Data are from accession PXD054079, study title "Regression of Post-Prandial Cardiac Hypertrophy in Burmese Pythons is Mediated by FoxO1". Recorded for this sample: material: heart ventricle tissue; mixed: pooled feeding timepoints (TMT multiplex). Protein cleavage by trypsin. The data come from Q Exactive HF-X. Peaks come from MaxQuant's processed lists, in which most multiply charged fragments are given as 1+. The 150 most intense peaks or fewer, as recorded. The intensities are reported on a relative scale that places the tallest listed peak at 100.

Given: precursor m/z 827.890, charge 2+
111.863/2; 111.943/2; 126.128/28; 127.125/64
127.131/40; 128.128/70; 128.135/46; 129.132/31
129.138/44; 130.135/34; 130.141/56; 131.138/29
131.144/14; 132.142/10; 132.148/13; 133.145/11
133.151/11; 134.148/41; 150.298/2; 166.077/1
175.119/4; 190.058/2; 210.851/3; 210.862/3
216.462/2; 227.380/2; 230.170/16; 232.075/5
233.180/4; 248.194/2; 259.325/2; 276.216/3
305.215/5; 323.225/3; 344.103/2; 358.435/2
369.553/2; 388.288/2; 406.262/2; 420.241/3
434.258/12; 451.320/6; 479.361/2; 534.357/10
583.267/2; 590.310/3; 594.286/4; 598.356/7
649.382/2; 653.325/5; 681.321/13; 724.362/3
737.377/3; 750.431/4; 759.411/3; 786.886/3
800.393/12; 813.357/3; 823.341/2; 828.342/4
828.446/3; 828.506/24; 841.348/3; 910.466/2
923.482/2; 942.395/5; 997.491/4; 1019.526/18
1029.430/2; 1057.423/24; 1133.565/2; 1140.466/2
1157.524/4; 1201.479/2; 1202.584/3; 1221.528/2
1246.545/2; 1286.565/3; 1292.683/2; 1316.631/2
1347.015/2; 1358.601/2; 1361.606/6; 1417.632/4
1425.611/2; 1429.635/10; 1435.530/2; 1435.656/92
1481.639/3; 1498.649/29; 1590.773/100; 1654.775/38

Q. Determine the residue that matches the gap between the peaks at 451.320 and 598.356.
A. The two peaks differ by 147.036; this matches methionine (M) with oxidation, residue mass 147.035.

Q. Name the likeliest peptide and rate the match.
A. [TMTpro]-EC[Carbamidomethyl]SC[Carbamidomethyl]TDM[Oxidation]K[TMTpro], probability 99%

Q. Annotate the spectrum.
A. 451.320 is y1, 598.356 is y2, 1221.528 is y7, 434.258 is b1, 594.286 is b2, 681.321 is b3, 841.348 is b4, 942.395 is b5, 1057.423 is b6, 534.357 is y2-CH4SO, 649.382 is y3-CH4SO, 750.431 is y4-CH4SO, 910.466 is y5-CH4SO, 997.491 is y6-CH4SO, 1157.524 is y7-CH4SO, 823.341 is b4-H2O, 1140.466 is b7-CH4SO, 406.262 is a1, 653.325 is a3, 813.357 is a4, 1029.430 is a6, 1654.775 is p, 305.215 is tag ion, 126.128 is tag reporter, 127.125 is tag reporter, 127.131 is tag reporter, 128.128 is tag reporter, 128.135 is tag reporter, 129.132 is tag reporter, 129.138 is tag reporter, 130.135 is tag reporter, 130.141 is tag reporter, 131.138 is tag reporter, 131.144 is tag reporter, 132.142 is tag reporter, 132.148 is tag reporter, 133.145 is tag reporter, 133.151 is tag reporter, 134.148 is tag reporter